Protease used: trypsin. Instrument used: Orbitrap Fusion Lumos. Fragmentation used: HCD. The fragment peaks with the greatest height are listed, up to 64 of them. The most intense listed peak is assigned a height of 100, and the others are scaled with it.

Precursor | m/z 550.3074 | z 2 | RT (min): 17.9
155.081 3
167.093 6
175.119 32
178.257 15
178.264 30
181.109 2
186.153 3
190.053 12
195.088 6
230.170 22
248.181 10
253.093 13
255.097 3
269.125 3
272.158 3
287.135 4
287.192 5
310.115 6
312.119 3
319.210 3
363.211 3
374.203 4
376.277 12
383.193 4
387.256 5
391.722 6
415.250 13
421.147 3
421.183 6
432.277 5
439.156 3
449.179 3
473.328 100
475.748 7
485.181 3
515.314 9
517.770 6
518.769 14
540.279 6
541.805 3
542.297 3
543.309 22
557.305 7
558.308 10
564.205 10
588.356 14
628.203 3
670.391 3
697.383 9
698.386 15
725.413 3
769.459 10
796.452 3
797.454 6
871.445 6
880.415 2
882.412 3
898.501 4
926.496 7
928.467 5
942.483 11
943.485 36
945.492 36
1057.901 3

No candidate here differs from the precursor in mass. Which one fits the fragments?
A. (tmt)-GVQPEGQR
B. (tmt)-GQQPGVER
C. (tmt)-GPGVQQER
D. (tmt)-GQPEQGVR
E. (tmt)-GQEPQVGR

Option B: (tmt)-GQQPGVER. Matched b and y fragment ions: 2 for A, 7 for B, 3 for C, 3 for D and 3 for E.

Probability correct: 98%
Peak assignments: 175.119 (y1), 557.305 (y5), 287.192 (b1), 415.250 (b2), 543.309 (b3), 697.383 (b5), 796.452 (b6), 287.135 (y2-NH3), 540.279 (y5-NH3), 387.256 (a2), 515.314 (a3), 230.170 (whole tag)